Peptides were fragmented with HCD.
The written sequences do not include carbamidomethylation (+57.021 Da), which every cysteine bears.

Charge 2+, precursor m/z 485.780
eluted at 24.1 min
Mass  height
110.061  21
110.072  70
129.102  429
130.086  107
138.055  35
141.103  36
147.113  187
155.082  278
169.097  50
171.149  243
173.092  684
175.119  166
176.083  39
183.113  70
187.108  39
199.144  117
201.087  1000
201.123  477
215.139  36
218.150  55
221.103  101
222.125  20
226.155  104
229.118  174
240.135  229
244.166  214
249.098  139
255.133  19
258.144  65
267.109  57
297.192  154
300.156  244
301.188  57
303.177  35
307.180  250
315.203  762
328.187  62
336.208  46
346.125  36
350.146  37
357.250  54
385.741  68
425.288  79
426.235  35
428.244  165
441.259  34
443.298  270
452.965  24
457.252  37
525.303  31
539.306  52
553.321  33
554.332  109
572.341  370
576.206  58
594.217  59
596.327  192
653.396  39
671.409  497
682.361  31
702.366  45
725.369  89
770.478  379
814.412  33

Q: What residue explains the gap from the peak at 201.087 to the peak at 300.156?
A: A difference of 99.069 is observed; it matches valine (V), residue mass 99.068.

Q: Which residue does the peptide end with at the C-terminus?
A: K (lysine).

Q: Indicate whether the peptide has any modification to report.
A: No modification to report.

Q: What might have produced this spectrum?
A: AEVVEKPAK
Conf.: firm, 99%

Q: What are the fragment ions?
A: 201.09 [b2]; 315.20 [y3]; 173.09 [a2]; 671.41 [y6]; 201.12 [y2-NH3]; 129.10 [y1-H2O]; 770.48 [y7]; 572.34 [y5]; 443.30 [y4]; 300.16 [b3]; 171.15 [int. VV-CO]; 240.14 [int. EK-H2O]; 147.11 [y1]; 229.12 [int. EV]; 297.19 [y3-H2O]; 199.14 [int. VV]; 554.33 [y5-H2O]; 130.09 [y1-NH3]; 226.16 [int. KP]; 425.29 [y4-H2O]; 385.74 [y7^2+]; 258.14 [int. EK]; 328.19 [int. EVV]; 218.15 [y2]; 169.10 [int. PA]; 336.21 [y6^2+]; 653.40 [y6-H2O]; 141.10 [int. PA-CO]; 426.24 [int. EKPA]; 441.26 [y8-H2O^2+]

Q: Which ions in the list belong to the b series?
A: b2 and b3.

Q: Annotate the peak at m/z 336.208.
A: m/z 336.208 is identified as y6^2+, representing the last 6 residues (VEKPAK), charge 2+.

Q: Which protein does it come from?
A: Negative elongation factor A (NELFA, Q9H3P2), residues 280 to 288.